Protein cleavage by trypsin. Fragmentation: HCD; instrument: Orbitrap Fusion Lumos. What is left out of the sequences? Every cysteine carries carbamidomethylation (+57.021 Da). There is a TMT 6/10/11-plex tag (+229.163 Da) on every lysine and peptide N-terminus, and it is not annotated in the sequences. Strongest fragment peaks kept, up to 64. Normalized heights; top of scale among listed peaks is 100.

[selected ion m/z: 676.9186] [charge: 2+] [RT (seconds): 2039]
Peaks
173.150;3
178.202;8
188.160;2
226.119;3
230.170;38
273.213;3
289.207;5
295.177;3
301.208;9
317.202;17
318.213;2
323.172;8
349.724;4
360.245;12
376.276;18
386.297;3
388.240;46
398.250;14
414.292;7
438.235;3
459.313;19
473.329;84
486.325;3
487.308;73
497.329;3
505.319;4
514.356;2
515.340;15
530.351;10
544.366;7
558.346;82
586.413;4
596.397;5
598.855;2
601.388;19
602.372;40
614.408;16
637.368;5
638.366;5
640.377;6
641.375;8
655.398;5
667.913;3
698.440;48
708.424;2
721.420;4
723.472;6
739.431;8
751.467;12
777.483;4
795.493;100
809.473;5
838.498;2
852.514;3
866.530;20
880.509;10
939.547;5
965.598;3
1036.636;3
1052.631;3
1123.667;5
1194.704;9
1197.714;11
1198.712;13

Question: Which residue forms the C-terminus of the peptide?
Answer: Lysine, K.

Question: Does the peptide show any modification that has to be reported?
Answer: No.

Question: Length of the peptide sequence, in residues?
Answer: Residue count: 10.

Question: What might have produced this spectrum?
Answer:
- SAVAPPGAPK 0.99

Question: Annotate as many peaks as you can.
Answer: int. PGA at 226.12 | intact tag at 230.17 | a1 at 289.21 | b1 at 317.20 | int. APPG at 323.17 | y5 2+ at 349.72 | a2 at 360.25 | y1 at 376.28 | b2 at 388.24 | y6 2+ at 398.25 | a3 at 459.31 | y2 at 473.33 | b3 at 487.31 | a4 at 530.35 | y3 at 544.37 | b4 at 558.35 | y4 at 601.39 | b5 at 655.40 | precursor-H2O 2+ at 667.91 | y5 at 698.44 | y6 at 795.49 | b7 at 809.47 | a8 at 852.51 | y7 at 866.53 | b8 at 880.51 | y8 at 965.60 | y9 at 1036.64

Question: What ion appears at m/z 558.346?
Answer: The ion at m/z 558.346 is b4, corresponding to the first 4 residues (SAVA), charge 1+.

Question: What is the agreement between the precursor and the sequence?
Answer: A theoretical m/z of 676.9187 puts the error at -0.2 ppm.

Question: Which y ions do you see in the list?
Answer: y1, y2, y3, y4, y5, y6, y7, y8 and y9.

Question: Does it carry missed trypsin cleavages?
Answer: No.